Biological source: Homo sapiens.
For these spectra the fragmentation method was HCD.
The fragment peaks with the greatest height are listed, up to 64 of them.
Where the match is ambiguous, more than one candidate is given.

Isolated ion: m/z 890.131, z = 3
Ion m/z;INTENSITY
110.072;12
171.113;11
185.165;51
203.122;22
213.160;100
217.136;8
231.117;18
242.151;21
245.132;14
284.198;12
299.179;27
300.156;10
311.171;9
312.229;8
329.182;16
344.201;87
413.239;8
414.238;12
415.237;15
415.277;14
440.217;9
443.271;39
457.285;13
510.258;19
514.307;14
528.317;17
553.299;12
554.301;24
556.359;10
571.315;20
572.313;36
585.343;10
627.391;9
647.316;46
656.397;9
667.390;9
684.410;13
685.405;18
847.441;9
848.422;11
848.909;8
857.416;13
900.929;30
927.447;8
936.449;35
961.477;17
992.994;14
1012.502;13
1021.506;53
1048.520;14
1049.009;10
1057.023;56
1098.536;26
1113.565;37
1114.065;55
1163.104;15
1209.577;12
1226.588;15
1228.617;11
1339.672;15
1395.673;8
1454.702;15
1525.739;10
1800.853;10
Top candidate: VLMVLAGLASSTADIQHNTVHYGSAL
Chance of being right: 0.99
PTMs: none
Formula: C117H190N32O37S
Cleavages seen: 18 of 25
Protein: Carbohydrate sulfotransferase 8 (CHST8, Q9H2A9)
Position in protein: 208-233
Taxon: Homo sapiens
Neutral mass: 2667.371 Da
Residues the ladder does not order: V1-L2, S11-T12, T19-V20, Y22-L26
Fragment assignments: immonium H (110.072) | GL internal (171.113) | a2 (185.165) | MV-28 internal (203.122) | b2 (213.160) | LM-28 internal (217.136) | MV internal (231.117) | IQ internal (242.151) | LM internal (245.132) | VLA internal (284.198) | ADI internal (300.156) | y4-18 (329.182) | b3 (344.201) | MVLA internal (415.237) | a4 (415.277) | b4 (443.271) | LMVL internal (457.285) | y5 (510.258) | b5 (556.359) | b6 (627.391) | y6 (647.316) | b7 (684.410) | y8 (847.441) | y16-17(2+) (848.909) | y16(2+) (857.416) | y17(2+) (900.929) | y18-18(2+) (927.447) | y18(2+) (936.449) | y9 (961.477) | y19(2+) (992.994) | y20-18(2+) (1012.502) | y20(2+) (1021.506) | y21-17(2+) (1048.520) | y21(2+) (1057.023) | y10 (1098.536) | y22(2+) (1113.565) | y22(2+) isotope (1114.065) | y23(2+) (1163.104) | y11-17 (1209.577) | y11 (1226.588) | y24(2+) (1228.617) | y12 (1339.672) | y13 (1454.702) | y14 (1525.739) | y17 (1800.853)